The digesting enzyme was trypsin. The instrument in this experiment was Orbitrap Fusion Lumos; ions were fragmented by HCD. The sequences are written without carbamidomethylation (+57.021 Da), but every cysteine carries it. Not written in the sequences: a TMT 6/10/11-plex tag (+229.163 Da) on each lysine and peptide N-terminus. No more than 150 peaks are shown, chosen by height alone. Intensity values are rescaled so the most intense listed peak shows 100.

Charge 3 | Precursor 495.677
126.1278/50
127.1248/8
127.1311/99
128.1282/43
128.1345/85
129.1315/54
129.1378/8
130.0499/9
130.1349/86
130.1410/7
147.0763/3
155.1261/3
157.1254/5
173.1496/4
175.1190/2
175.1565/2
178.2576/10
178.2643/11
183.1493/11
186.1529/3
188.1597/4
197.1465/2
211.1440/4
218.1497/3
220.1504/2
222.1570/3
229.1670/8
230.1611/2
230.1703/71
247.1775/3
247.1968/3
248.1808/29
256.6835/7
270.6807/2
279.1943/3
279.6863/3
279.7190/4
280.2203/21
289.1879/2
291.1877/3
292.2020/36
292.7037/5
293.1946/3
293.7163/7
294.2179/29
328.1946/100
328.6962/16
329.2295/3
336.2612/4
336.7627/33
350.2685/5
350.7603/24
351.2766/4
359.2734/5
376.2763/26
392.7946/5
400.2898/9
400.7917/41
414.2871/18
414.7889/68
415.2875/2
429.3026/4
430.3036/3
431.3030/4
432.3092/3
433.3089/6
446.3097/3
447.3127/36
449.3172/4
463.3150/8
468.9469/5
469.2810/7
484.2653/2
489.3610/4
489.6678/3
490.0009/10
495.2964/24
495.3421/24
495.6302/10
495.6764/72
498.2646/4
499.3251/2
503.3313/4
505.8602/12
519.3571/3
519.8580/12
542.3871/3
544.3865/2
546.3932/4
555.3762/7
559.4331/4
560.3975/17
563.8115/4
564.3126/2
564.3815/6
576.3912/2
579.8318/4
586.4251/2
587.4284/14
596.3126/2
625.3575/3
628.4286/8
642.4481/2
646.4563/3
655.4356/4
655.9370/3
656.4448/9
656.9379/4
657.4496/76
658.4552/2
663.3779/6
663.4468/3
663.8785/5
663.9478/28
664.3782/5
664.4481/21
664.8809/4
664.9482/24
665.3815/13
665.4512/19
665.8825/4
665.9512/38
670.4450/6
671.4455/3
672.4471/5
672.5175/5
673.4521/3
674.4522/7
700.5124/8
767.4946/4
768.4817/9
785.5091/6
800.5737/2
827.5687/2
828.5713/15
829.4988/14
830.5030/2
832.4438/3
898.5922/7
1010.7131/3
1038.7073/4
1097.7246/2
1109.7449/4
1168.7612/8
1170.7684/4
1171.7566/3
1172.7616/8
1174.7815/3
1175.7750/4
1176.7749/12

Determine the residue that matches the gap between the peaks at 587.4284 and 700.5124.
Observed difference: 113.0840. Matching residue: leucine or isoleucine (L/I). Residue mass: 113.0841.

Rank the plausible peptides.
KIQPLAK
Estimated confidence: very strong

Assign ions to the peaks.
126.1278,reporter
127.1248,reporter
127.1311,reporter
128.1282,reporter
128.1345,reporter
129.1315,reporter
129.1378,reporter
130.1349,reporter
130.1410,reporter
230.1703,tag ion
294.2179,b1^2
329.2295,y4^2
350.7603,b2^2
376.2763,y1
414.7889,b3^2
415.2875,b3^2+i
429.3026,y2-H2O
447.3127,y2
463.3150,b4^2
489.6678,prec-H2O^3
490.0009,prec-NH3^3
495.6764,prec^3
519.8580,b5^2
542.3871,y3-H2O
555.3762,b6^2
559.4331,a1
560.3975,y3
587.4284,b1
657.4496,y4
658.4552,y4+i
672.5175,a2
700.5124,b2
768.4817,y5-NH3
785.5091,y5
800.5737,a3
828.5713,b3
898.5922,y6
1010.7131,a5
1038.7073,b5
1109.7449,b6